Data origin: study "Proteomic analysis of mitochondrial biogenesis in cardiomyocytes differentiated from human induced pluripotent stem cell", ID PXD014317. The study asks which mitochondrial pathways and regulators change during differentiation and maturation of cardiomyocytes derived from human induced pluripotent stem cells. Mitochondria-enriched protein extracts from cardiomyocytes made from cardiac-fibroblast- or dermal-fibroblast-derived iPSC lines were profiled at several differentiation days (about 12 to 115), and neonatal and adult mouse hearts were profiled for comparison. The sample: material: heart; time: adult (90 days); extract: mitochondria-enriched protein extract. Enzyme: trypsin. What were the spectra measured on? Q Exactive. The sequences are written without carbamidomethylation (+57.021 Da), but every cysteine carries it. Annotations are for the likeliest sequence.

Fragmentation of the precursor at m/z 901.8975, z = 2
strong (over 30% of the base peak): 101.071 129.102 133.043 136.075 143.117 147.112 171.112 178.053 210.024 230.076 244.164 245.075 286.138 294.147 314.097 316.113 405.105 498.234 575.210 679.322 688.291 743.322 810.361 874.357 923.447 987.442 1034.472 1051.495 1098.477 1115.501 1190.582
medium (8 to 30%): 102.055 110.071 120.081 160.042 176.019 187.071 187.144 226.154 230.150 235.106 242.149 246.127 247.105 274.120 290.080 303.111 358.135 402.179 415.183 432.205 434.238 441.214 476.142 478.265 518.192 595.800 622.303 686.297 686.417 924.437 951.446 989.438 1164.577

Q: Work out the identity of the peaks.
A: 101.071 Imm-Q; 102.055 Imm-E; 120.081 Imm-F; 129.102 y1-H2O; 133.043 Imm-C(cam); 143.117 a2; 147.112 y1; 171.112 b2; 230.150 y2-CH4SO; 286.138 b3; 294.147 y2; 303.111 GGMG internal; 316.113 ADE internal; 402.179 CIQ internal; 405.105 DEC internal; 415.183 b4; 434.238 y4-CH4SO; 441.214 y3; 476.142 ADEC internal; 498.234 y4; 518.192 DECI internal; 575.210 b5; 622.303 y6-CH4SO; 679.322 y7-CH4SO; 686.297 y6; 688.291 b6; 743.322 y7; 810.361 y8-CH4SO; 874.357 y8; 923.447 y9-CH4SO; 987.442 y9; 1051.495 y10-CH4SO; 1098.477 y10-NH3; 1115.501 y10; 1164.577 y11-CH4SO

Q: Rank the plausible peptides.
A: VADECIQIMGGMGFM[Oxidation]K, 99%

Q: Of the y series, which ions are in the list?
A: y1, y2, y3, y4, y6, y7, y8, y9 and y10.

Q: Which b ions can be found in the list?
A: b2, b3, b4, b5 and b6.